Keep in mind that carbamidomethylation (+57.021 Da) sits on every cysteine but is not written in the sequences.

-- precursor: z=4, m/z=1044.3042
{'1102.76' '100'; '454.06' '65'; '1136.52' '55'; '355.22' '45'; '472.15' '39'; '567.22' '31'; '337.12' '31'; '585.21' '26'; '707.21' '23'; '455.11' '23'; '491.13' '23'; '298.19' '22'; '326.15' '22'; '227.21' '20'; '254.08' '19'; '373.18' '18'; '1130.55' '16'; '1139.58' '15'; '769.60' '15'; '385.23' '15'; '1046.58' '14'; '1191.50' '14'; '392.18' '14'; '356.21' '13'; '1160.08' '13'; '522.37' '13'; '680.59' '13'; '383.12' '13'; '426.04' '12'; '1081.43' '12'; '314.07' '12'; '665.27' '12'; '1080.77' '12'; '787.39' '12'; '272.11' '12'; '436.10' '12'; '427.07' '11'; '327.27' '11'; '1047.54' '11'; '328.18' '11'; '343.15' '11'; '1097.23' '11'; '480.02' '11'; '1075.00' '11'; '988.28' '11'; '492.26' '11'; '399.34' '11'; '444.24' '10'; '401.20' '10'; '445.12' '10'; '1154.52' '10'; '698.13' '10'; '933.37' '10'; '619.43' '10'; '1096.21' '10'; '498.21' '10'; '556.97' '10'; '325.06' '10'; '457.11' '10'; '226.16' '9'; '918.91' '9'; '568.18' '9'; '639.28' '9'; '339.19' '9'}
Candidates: {"EAATVIIATPVEQTLVM(+15.99)LEELAHSGIEHELLITDVGSTK": 0.90}
Chemical formula: C183H305N45O63S | Calculated monoisotopic mass: 4173.1767 Da | Error: +2.6 ppm | Intensity explained: 38% | Backbone bonds with an ion: 11 of 38 | Protein's organism: Bacillus subtilis
Fragment assignments: 392.18 -> y4, 491.13 -> y5, 707.21 -> y7, 933.37 -> y9, 1046.58 -> y10, 1075.00 -> y20^2+, 1139.58 -> y21^2+, 272.11 -> b3, 373.18 -> b4, 472.15 -> b5, 585.21 -> b6, 254.08 -> b3-H2O, 355.22 -> b4-H2O, 454.06 -> b5-H2O, 567.22 -> b6-H2O, 356.21 -> b4-H2O M+1, 455.11 -> b5-H2O M+1, 568.18 -> b6-H2O M+1, 1047.54 -> y10 M+1

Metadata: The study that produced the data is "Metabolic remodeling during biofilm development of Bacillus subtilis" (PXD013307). Sample origin: Bacillus subtilis subsp. subtilis NCIB 3610 = ATCC 6051 = DSM 10. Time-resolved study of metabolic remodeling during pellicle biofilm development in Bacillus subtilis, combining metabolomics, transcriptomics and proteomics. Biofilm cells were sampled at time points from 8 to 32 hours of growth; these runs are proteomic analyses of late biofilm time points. The sample: strain: NCIB 3610; material: pellicle biofilm cells; time: 32 h. Proteins were subjected to digestion with trypsin. These are HCD spectra. MS2 resolution: low (0.5 m/z tolerance).